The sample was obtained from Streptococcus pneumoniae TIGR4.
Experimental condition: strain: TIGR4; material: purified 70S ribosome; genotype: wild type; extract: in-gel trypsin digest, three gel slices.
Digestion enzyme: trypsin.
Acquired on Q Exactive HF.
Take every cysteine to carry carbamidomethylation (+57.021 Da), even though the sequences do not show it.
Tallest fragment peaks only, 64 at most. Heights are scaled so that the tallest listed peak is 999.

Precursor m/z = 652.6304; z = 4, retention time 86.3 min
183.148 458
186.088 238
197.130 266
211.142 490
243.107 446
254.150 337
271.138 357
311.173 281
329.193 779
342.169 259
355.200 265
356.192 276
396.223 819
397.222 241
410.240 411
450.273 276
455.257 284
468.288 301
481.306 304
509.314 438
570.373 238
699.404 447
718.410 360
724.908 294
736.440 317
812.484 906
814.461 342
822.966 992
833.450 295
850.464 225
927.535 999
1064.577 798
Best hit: VGNALPLANIPVGTLIHN(deam)IELKPGR
Reliability: 95%
PTMs: deamidation on N18
Elemental formula: C118H199N33O33
Calculated monoisotopic mass: 2606.4908 Da
Precursor mass error: +0.6 ppm
Explained intensity: 78%
Cleavages seen: 13 of 24
Protein: Large ribosomal subunit protein uL2 (rplB, Q97SV2)
Organism: Streptococcus pneumoniae
Order taken from the database: V1-N3, P6-A8, P11-V12, G13-I16, L21-K22, P23-R25
Fragment annotation:
- 329.193: y3
- 570.373: y5
- 699.404: y6
- 812.484: y7
- 927.535: y8
- 1064.577: y9
- 724.908: y13++
- 822.966: y15++
- 718.410: y20+++
- 271.138: b3
- 342.169: b4
- 455.257: b5
- 736.440: b8
- 850.464: b9
- 814.461: y15-NH3++
- 833.450: b9-NH3
- 183.148: int. LP-CO
- 211.142: int. LP
- 243.107: int. GNA
- 254.150: int. PVG
- 356.192: int. GNAL
- 396.223: int. NALP